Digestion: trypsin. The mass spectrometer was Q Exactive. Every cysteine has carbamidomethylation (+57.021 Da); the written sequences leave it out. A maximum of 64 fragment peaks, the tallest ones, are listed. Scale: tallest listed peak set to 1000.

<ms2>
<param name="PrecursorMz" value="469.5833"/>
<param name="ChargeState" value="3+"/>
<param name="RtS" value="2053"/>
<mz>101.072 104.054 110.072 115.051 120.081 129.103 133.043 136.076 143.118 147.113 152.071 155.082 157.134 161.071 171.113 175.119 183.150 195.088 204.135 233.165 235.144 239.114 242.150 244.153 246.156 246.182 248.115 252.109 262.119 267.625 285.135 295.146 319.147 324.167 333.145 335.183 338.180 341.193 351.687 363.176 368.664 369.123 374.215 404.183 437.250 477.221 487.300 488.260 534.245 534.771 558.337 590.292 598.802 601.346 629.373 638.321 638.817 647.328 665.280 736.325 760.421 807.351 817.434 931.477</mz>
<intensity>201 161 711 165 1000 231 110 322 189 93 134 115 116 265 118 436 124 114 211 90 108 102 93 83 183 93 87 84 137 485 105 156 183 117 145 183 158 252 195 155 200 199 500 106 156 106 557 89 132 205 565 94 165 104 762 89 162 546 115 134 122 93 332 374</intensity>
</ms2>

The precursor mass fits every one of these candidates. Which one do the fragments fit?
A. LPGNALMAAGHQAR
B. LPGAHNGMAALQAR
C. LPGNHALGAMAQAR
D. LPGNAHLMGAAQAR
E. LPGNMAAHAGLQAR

Chosen: B (LPGAHNGMAALQAR).

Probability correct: 99%
Fragment ions: 101.072 [Q immonium], 104.054 [M immonium], 110.072 [H immonium], 155.082 [PG internal], 175.119 [y1], 183.150 [a2], 242.150 [LQ internal], 244.153 [y4²⁺], 246.156 [y2], 252.109 [HN internal], 324.167 [b7²⁺], 363.176 [PGAH internal], 374.215 [y3], 477.221 [PGAHN internal], 487.300 [y4], 534.245 [PGAHNG internal], 534.771 [y10²⁺], 558.337 [y5], 590.292 [y12-NH3²⁺], 598.802 [y12²⁺], 629.373 [y6], 638.817 [y13-NH3²⁺], 647.328 [b7], 760.421 [y7], 817.434 [y8], 931.477 [y9]